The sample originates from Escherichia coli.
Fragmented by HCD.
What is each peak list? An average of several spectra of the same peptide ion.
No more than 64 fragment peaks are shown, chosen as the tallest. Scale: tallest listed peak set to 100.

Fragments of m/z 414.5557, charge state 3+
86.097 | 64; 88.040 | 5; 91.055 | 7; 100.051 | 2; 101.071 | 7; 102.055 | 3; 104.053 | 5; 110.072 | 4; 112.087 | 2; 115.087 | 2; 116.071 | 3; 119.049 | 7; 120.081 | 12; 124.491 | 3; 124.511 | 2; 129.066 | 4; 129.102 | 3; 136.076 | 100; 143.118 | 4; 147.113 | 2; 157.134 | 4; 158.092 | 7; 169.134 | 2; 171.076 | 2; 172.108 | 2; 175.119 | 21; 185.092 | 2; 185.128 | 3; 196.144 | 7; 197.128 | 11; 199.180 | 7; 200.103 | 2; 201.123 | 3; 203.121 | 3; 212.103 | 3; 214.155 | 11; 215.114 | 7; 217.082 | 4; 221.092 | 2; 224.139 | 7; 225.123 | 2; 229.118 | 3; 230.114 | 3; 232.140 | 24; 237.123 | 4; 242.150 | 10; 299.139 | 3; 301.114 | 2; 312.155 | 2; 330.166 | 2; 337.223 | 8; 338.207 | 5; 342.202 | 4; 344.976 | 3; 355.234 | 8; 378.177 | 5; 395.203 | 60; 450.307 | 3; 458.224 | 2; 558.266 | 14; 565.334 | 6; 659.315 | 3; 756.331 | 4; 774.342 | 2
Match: QILLDTYYGR
Assignment confidence: 0.99
Next best: -
PTMs: none | Elemental formula: C57H88N14O17 | Intensity explained: 76% | Source protein: Bifunctional aldehyde-alcohol dehydrogenase AdhE (adhE, P0A9Q7) | Residues: 856-865
Fragment annotation:
ion	m/z
y1 +R	175.12
y2 +G	232.14
y3 +Y	395.20
y4 +Y	558.27
y5 +T	659.32
y6 +D	774.34
b2 +QI	242.15
b3 +L	355.23
y1-NH3	158.09
y2-NH3	215.11
y3-NH3	378.18
y6-H2O	756.33
b2-H2O	224.14
b2-NH3	225.12
b3-H2O	337.22
b3-NH3	338.21
b4-H2O	450.31
b5-H2O	565.33
a1	101.07
a2	214.16
int(LD-CO)	201.12
int(DT)	217.08
int(YG)	221.09
int(LD)	229.12
int(LDT-H2O)	312.16
int(LDT)	330.17
int(LLD)	342.20
imm L/I	86.10
imm D	88.04
imm R-NH3	112.09
imm Y	136.08